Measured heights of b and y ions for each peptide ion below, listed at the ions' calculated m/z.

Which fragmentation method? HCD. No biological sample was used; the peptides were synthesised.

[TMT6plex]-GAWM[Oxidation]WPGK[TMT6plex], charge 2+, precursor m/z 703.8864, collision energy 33
287.192	10 "b1"
358.229	30 "b2"
376.276	14 "y1"
433.297	8 "y2"
530.350	100 "y3"
544.308	28 "b3"
691.344	19 "b4"
716.429	29 "y4"
863.465	5 "y5"
877.423	13 "b5"
1049.544	4 "y6"

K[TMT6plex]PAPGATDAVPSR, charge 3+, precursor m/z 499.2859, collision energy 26
175.119	5 "y1"
228.163	2 "b2^2+"
262.151	1 "y2"
312.208	12 "b4^2+"
340.718	8 "b5^2+"
359.204	22 "y3"
376.237	10 "b6^2+"
426.761	6 "b7^2+"
455.318	31 "b2"
458.272	8 "y4"
484.274	9 "b8^2+"
485.751	100 "y10^2+"
519.793	11 "b9^2+"
521.270	16 "y11^2+"
526.355	76 "b3"
529.309	22 "y5"
569.327	4 "b10^2+"
644.336	24 "y6"
680.429	3 "b5"
745.384	26 "y7"
751.466	4 "b6"
816.421	7 "y8"
873.442	18 "y9"
970.495	8 "y10"
1041.532	1 "y11"

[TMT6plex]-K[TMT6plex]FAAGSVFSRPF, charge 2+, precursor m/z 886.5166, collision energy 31
263.139	17 "y2"
419.240	5 "y3"
506.272	4 "y4"
560.350	8 "b7^2+"
587.428	31 "b1"
633.884	10 "b8^2+"
677.400	8 "b9^2+"
755.451	100 "b10^2+"
803.977	14 "b11^2+"
805.534	6 "b3"
876.571	6 "b4"
896.462	10 "y8"
967.500	10 "y9"
1020.624	7 "b6"
1038.537	11 "y10"
1119.693	6 "b7"
1185.605	20 "y11"
1353.793	5 "b9"

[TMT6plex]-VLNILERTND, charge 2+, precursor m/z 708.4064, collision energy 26
248.088	8 "y2"
329.239	75 "b1"
349.135	7 "y3"
442.323	35 "b2"
505.237	39 "y4"
534.342	37 "b7^2+"
556.366	31 "b3"
584.866	17 "b8^2+"
634.279	12 "y5"
641.888	100 "b9^2+"
669.450	37 "b4"
747.363	23 "y6"
782.534	30 "b5"
860.447	12 "y7"
911.576	37 "b6"
974.490	27 "y8"
1087.574	60 "y9"

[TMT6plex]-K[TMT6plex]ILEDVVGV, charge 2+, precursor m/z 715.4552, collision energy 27
175.108	2 "y2"
274.176	3 "y3"
471.823	4 "b4^2+"
529.337	35 "b5^2+"
578.871	50 "b6^2+"
628.405	100 "b7^2+"
656.916	28 "b8^2+"
1057.666	1 "b5"
1156.734	2 "b6"

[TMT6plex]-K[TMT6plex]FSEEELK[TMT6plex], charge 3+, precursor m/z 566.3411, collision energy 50
294.218	29 "b1^2+"
367.752	19 "b2^2+"
376.276	100 "y1"
411.268	31 "b3^2+"
475.789	47 "b4^2+"
489.360	47 "y2"
540.310	35 "b5^2+"
587.428	38 "b1"
604.832	12 "b6^2+"
618.402	23 "y3"
734.497	11 "b2"
747.445	18 "y4"
821.529	8 "b3"
876.488	8 "y5"
950.571	18 "b4"
963.520	8 "y6"
1079.614	15 "b5"
1110.588	6 "y7"
1208.656	4 "b6"

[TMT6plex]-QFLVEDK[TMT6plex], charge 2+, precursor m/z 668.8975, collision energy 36
358.229	47 "b1"
376.276	100 "y1"
491.303	21 "y2"
505.297	44 "b2"
618.381	46 "b3"
620.345	32 "y3"
717.450	29 "b4"
719.414	30 "y4"
832.498	23 "y5"
961.519	43 "b6"
979.566	38 "y6"

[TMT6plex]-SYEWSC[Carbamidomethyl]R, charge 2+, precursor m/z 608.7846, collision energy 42
175.119	45 "y1"
317.202	22 "b1"
335.150	8 "y2"
422.182	9 "y3"
480.266	21 "b2"
608.261	33 "y4"
609.308	100 "b3"
737.304	6 "y5"
795.387	15 "b4"
882.419	9 "b5"
900.367	6 "y6"

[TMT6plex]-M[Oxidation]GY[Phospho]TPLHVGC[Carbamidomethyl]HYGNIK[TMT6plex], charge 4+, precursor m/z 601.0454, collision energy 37
376.276	100 "y1"
434.227	7 "b2"
471.913	12 "y10^3+"
480.777	9 "y6^2+"
489.360	26 "y2"
526.898	3 "b11^3+"
563.254	22 "b7^2+"
589.303	17 "y8^2+"
600.260	7 "b13^3+"
603.403	29 "y3"
612.788	7 "b8^2+"
638.837	16 "y9^2+"
641.299	8 "b9^2+"
660.424	93 "y4"
677.257	8 "b3"
707.367	24 "y10^2+"
721.314	18 "b10^2+"
778.304	24 "b4"
789.843	13 "b11^2+"
812.435	5 "y12^2+"
823.488	30 "y5"
988.441	16 "b6"
1177.599	4 "y8"

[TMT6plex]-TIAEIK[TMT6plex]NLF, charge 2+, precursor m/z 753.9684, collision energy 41
331.218	47 "b1"
444.302	29 "b2"
515.339	35 "b3"
557.865	15 "b6^2+"
614.887	37 "b7^2+"
644.382	100 "b4"
671.429	13 "b8^2+"
750.471	27 "y4"
757.466	34 "b5"
863.555	19 "y5"
992.598	12 "y6"
1063.635	14 "y7"
1176.719	9 "y8"

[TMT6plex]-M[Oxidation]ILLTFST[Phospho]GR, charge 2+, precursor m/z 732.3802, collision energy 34
175.119	33 "y1"
232.140	100 "y2"
377.206	18 "b1"
490.290	15 "b2"
603.374	18 "b3"
716.458	18 "b4"
964.574	8 "b6"
1087.555	4 "y9"